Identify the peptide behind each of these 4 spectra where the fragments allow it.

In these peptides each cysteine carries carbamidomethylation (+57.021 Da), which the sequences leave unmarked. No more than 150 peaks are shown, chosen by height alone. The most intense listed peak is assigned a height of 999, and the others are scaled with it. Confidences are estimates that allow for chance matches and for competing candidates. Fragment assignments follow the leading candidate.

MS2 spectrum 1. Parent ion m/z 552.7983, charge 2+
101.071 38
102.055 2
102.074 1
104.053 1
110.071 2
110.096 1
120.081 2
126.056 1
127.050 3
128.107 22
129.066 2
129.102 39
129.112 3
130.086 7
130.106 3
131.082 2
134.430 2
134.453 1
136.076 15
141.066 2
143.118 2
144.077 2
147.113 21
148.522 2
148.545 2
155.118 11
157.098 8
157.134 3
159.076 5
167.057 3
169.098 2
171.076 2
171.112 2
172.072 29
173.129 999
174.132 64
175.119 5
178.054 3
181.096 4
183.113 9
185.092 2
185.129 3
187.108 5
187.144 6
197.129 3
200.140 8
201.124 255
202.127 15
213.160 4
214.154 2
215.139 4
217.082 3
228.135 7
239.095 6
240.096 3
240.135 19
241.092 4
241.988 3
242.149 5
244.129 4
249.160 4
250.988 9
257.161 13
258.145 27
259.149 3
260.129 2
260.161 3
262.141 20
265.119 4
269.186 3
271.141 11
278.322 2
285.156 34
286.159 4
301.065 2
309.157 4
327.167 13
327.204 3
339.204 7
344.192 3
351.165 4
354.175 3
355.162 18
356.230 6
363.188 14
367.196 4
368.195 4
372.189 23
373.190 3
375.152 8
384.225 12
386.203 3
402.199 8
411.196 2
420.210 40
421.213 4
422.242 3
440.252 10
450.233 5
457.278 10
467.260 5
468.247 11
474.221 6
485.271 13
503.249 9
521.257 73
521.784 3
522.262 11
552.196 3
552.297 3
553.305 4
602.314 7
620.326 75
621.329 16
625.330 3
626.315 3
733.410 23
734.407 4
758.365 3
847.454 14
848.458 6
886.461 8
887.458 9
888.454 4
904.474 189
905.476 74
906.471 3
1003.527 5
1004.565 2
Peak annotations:
y1-H2O 129.102
y1-NH3 130.086
y1-H2O isotope 130.106
internal-TG-CO 131.082
internal-TG-H2O 141.066
internal-GN-CO 144.077
y1 147.113
internal-VG 157.098
internal-TG 159.076
internal-GN 172.072
a2 173.129
a2 isotope 174.132
b2-H2O 183.113
internal-NI-CO 200.140
b2 201.124
b2 isotope 202.127
internal-IV 213.160
internal-TD 217.082
internal-NI 228.135
b3-H2O 240.135
y2-H2O 244.129
b3 258.145
b3 isotope 259.149
y2 262.141
internal-VGN 271.141
internal-GNI 285.156
internal-GNI isotope 286.159
internal-NIV 327.204
a4 344.192
b4-H2O 354.175
b4-NH3 355.162
y3 363.188
b4 372.189
b4 isotope 373.190
internal-TGTD 375.152
internal-VGNI 384.225
y4-H2O 402.199
y4 420.210
y4 isotope 421.213
a5 457.278
b5-H2O 467.260
b5-NH3 468.247
b5 485.271
y5-H2O 503.249
y5 521.257
y5 isotope 522.262
y6-H2O 602.314
y6 620.326
y6 isotope 621.329
y7 733.410
y7 isotope 734.407
y8 847.454
y8 isotope 848.458
y9-H2O 886.461
y9 904.474
y9 isotope 905.476
Ranking:
1. TVGNIVTGTDK (0.99)
Modified residues: none; Theoretical neutral mass: 1103.5823 Da; Observed mass: 1103.582 Da

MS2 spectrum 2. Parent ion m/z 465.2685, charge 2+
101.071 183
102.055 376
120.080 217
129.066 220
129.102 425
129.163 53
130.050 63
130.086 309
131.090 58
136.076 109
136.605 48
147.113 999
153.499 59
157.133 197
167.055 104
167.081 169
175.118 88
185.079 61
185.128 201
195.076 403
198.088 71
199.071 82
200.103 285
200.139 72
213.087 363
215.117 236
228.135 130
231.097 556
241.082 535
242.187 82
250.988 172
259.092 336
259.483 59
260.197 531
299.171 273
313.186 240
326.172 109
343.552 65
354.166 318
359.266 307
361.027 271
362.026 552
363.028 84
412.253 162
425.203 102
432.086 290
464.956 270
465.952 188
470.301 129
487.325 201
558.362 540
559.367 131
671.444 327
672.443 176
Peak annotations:
Imm-Q 101.071
a1 102.055
y1-H2O 129.102
y1-NH3 130.086
y1-NH3 isotope 131.090
y1 147.113
internal-LA-CO 157.133
internal-LA 185.128
internal-AQ 200.103
internal-QV-CO 200.139
internal-QV 228.135
a2 231.097
b2-H2O 241.082
y2-H2O 242.187
b2 259.092
y2 260.197
internal-AQV 299.171
internal-LAQ 313.186
b3-H2O 354.166
y3 359.266
internal-LAQV 412.253
b4-H2O 425.203
y4-NH3 470.301
y4 487.325
y5 558.362
y5 isotope 559.367
y6 671.444
y6 isotope 672.443
Ranking:
1. EELAQVLK (0.99)
Modified residues: none; Theoretical neutral mass: 928.5229 Da; Observed mass: 928.522 Da

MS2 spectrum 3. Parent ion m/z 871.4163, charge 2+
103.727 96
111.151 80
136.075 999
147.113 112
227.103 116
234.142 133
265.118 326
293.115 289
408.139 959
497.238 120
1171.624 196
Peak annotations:
Imm-Y 136.075
y1 147.113
internal-PE 227.103
y2 234.142
a2 265.118
b2 293.115
b3 408.139
internal-PENGV 497.238
y11 1171.624
Ranking:
1. YEDYPENGVVQLTSK (0.90)
Modified residues: none; Theoretical neutral mass: 1740.8206 Da; Observed mass: 1740.818 Da

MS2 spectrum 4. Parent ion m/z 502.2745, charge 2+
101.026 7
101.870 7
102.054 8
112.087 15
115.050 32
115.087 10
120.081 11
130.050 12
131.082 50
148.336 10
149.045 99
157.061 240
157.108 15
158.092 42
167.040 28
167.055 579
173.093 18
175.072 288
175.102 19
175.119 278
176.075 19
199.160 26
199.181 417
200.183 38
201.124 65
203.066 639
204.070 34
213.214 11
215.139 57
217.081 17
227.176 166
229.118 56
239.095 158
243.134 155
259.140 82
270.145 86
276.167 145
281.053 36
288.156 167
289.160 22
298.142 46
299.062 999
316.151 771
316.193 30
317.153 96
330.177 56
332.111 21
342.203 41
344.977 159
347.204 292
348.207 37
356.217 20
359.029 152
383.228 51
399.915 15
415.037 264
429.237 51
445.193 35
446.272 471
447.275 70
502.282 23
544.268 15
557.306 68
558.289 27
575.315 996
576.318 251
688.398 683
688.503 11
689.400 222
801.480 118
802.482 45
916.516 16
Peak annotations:
Imm-E 102.054
Imm-R-NH3 112.087
y1-H2O 157.108
y1-NH3 158.092
internal-AT 173.093
a2 175.072
y1 175.119
a2 isotope 176.075
internal-II-CO 199.181
internal-II-CO isotope 200.183
internal-DI-CO 201.124
b2 203.066
b2 isotope 204.070
internal-IE-CO 215.139
internal-II 227.176
internal-DI 229.118
internal-IE 243.134
y2-NH3 259.140
y2 276.167
b3-H2O 298.142
b3 316.151
b3 isotope 317.153
y3-NH3 330.177
internal-DII 342.203
y3 347.204
y3 isotope 348.207
internal-IIE 356.217
b4 429.237
y4 446.272
y4 isotope 447.275
y5-H2O 557.306
y5-NH3 558.289
y5 575.315
y5 isotope 576.318
y6 688.398
y6 isotope 689.400
y7 801.480
y7 isotope 802.482
y8 916.516
Ranking:
1. SDIIEVATR (0.75)
2. SDLIEVATR (0.20)
Observed mass: 1002.534 Da

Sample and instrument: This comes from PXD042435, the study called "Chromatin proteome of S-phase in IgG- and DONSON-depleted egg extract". This one is from Xenopus laevis. Replicating chromatin from Xenopus laevis egg extract was isolated in mid S-phase to test the role of DONSON in DNA replication. Extract was immunodepleted with control IgG or DONSON antibodies, and the chromatin proteome was analysed by mass spectrometry after gel fractionation. The proteins had been digested by trypsin. The data come from Orbitrap Fusion Lumos.